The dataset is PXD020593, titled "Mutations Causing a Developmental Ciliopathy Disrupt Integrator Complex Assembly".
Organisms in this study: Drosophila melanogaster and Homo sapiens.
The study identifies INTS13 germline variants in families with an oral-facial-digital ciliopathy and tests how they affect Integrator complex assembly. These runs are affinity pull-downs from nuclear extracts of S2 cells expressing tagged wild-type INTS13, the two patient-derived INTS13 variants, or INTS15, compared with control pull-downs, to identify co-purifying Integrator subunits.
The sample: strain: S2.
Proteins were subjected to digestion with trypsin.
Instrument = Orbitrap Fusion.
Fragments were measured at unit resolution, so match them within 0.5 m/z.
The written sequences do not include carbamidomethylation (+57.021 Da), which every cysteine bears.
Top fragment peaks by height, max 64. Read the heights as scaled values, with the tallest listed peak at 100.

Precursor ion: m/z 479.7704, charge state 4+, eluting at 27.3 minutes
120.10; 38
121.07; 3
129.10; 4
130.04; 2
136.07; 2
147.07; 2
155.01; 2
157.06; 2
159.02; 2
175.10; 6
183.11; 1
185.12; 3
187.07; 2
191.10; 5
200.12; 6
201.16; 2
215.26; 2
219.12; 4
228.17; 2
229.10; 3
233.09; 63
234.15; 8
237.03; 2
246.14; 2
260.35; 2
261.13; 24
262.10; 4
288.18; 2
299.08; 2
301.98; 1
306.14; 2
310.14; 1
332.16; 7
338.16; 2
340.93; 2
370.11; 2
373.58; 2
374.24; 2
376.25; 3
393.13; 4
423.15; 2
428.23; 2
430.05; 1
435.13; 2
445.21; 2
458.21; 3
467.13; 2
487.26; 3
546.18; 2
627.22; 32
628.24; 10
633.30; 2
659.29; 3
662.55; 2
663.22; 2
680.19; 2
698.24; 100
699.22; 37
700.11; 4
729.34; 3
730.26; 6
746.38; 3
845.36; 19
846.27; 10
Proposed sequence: DKTILDDAANLLIHHVK (90%)
Modifications: none; Molecular formula: C85H142N24O26; Precursor mass error: -0.1 ppm; Share of listed intensity explained: 8%; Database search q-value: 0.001; Residues the ladder does not order: D1-I4, L5-L11, V16-K17
Interpreted peaks:
246.14	y2+ +VK
261.13	y4++ +HH
746.38	y6+ +LI
458.21	b4+
129.10	y1-H2O+